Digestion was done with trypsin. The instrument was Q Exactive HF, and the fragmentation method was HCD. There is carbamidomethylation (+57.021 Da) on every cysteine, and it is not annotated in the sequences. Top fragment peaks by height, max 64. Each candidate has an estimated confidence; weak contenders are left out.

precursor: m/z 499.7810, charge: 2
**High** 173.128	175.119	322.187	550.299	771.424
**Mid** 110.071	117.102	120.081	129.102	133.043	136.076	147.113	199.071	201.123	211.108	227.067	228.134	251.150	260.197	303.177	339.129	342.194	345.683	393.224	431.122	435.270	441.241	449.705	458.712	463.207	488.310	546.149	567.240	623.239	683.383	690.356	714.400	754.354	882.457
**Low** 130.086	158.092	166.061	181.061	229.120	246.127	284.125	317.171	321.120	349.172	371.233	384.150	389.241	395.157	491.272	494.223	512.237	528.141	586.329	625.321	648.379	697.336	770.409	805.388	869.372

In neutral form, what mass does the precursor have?
997.547 Da [(m/z − 1.00728) × 2].

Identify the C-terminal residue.
Lysine (K).

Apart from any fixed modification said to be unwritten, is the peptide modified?
No reportable modification.

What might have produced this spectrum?
VQGPEVELK
Match confidence: almost certain

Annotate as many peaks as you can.
771.42 [y7], 228.13 [b2], 882.46 [y8-NH3], 441.24 [y8-H2O++], 211.11 [b2-NH3], 129.10 [y1-H2O], 147.11 [y1], 714.40 [y6], 488.31 [y4], 260.20 [y2], 389.24 [y3], 494.22 [b5-NH3], 130.09 [y1-NH3], 371.23 [y3-H2O], 284.13 [int. GPE]

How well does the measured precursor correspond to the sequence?
The error is +3.0 ppm, given a calculated m/z of 499.7795.